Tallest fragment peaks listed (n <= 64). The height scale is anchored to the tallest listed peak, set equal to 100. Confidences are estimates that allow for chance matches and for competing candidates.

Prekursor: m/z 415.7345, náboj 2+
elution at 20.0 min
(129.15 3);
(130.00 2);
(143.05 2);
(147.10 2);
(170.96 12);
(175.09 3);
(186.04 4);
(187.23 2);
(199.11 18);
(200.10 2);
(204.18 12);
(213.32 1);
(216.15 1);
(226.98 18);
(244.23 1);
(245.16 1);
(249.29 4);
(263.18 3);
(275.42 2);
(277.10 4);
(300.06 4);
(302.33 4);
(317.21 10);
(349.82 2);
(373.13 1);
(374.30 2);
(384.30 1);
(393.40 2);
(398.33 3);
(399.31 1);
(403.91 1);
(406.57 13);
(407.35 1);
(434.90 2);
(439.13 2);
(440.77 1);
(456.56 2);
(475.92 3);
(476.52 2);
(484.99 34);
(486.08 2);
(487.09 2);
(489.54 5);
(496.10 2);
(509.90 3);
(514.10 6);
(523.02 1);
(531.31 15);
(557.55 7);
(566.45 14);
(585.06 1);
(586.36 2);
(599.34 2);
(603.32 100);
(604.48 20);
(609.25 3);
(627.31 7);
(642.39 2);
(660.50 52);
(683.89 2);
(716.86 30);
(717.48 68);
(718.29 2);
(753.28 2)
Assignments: 147.10 y1, 204.18 y2, 317.21 y3, 531.31 y5, 660.50 y6, 717.48 y7, 170.96 b2, 627.31 b6, 129.15 y1-H2O, 186.04 y2-H2O, 496.10 b5-H2O, 609.25 b6-H2O, 599.34 a6, 406.57 parent-H2O++, 718.29 y7 13C
Peptide matches:
* IGEDVIGK, 99%
Mods: none; Formula: C36H63N9O13; Theoretical neutral mass: 829.4545 Da; Mass error: -0.1 ppm; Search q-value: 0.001; Source protein: Uncharacterized protein (CLNEO_25960, A0A136WC53); Organism: Anaerotignum neopropionicum; Observed mass: 829.454 Da

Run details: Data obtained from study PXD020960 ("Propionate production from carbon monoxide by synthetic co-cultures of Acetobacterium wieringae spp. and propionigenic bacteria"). Organisms in this study: Acetobacterium wieringae and Anaerotignum neopropionicum DSM 3847. Conditions of this sample: strain: Acetobacterium wieringae strain JM + Anaerotignum neopropionicum DSM 3847; material: cell pellet; treatment: carbon monoxide with 20 mM acetate; medium: basal medium with 1 mM formate, 0.1 g/L yeast extract, 20 mM acetate, CO/N2/CO2 (50:30:20) headspace; time: day 15; extract: SDS lysate, in-gel trypsin digest; fraction: gel slice 3. The proteins were cleaved with trypsin. Run on LTQ Orbitrap, fragmented with CID. Fragment tolerance: 0.5 m/z.